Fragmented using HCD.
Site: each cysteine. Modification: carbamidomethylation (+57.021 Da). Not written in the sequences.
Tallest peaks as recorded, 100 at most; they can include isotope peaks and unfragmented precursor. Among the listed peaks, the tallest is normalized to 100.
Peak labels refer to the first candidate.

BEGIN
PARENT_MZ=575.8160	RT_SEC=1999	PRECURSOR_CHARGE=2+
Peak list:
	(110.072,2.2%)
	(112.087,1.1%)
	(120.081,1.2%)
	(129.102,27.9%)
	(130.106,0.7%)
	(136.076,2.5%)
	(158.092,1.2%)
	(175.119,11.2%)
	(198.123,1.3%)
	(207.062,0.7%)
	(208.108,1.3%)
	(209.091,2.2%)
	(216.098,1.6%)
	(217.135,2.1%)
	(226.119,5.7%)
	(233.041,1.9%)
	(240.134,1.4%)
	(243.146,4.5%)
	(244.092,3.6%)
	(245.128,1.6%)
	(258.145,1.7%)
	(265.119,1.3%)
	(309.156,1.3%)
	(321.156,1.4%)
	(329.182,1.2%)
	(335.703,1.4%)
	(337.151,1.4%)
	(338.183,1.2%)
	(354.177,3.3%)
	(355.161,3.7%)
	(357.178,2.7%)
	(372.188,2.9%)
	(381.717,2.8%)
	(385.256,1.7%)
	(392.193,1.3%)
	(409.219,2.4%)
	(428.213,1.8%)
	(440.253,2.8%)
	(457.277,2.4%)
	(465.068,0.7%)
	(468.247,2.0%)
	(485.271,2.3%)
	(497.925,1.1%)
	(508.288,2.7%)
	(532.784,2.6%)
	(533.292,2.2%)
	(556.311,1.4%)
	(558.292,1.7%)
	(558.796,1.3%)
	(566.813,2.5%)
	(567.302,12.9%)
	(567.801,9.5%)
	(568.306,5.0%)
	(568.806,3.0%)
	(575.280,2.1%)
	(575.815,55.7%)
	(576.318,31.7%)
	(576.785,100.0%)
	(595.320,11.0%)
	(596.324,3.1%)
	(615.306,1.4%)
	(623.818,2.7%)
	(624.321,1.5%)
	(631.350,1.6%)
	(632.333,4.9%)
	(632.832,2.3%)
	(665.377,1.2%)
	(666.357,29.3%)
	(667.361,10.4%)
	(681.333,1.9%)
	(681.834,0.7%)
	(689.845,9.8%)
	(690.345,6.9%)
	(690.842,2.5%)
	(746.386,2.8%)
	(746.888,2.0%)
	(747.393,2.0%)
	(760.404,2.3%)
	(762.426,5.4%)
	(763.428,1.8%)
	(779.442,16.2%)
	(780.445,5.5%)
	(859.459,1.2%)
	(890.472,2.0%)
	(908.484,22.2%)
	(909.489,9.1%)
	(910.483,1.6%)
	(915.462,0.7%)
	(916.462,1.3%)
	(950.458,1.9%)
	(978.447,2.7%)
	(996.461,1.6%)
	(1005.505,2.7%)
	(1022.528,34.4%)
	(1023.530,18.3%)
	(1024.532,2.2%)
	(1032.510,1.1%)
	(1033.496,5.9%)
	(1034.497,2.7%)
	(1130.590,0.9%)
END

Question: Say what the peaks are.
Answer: 175.119 is y1 +R; 338.183 is y2 +Y; 409.219 is y3 +A; 508.288 is y4 +V; 595.320 is y5 +S; 666.357 is y6 +A; 779.442 is y7 +I; 908.484 is y8 +E; 1022.528 is y9 +N; 243.146 is b2 +KN; 372.188 is b3 +E; 485.271 is b4 +I; 556.311 is b5 +A; 158.092 is y1-NH3; 321.156 is y2-NH3; 392.193 is y3-NH3; 890.472 is y8-H2O; 1005.505 is y9-NH3; 226.119 is b2-NH3; 354.177 is b3-H2O; 355.161 is b3-NH3; 468.247 is b4-NH3; 457.277 is a4; 566.813 is precursor-H2O^2+; 567.302 is precursor-NH3^2+; 575.815 is precursor^2+; 216.098 is internal-NE-CO; 240.134 is internal-ASV-H2O; 244.092 is internal-NE; 258.145 is internal-ASV; 329.182 is internal-ASVA; 357.178 is internal-NEI; 428.213 is internal-NEIA; 112.087 is imm R-NH3; 136.076 is imm Y; 567.801 is precursor-NH3^2+ iso1; 568.306 is precursor-NH3^2+ iso2; 568.806 is precursor-NH3^2+ iso3; 576.318 is precursor^2+ iso1; 596.324 is y5 iso1; 667.361 is y6 iso1; 780.445 is y7 iso1; 909.489 is y8 iso1; 1023.530 is y9 iso1; 1024.532 is y9 iso2

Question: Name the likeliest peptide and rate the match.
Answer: KNEIASVAYR
Confidence: very high

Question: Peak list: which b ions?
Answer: b2, b3, b4 and b5.

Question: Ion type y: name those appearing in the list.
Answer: y1, y2, y3, y4, y5, y6, y7, y8 and y9.

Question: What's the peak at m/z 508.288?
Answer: Assignment for m/z 508.288: y4, i.e. the last 4 residues (VAYR), charge 1+.

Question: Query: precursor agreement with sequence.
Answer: Error in ppm: +2.8 (calculated m/z 575.8144).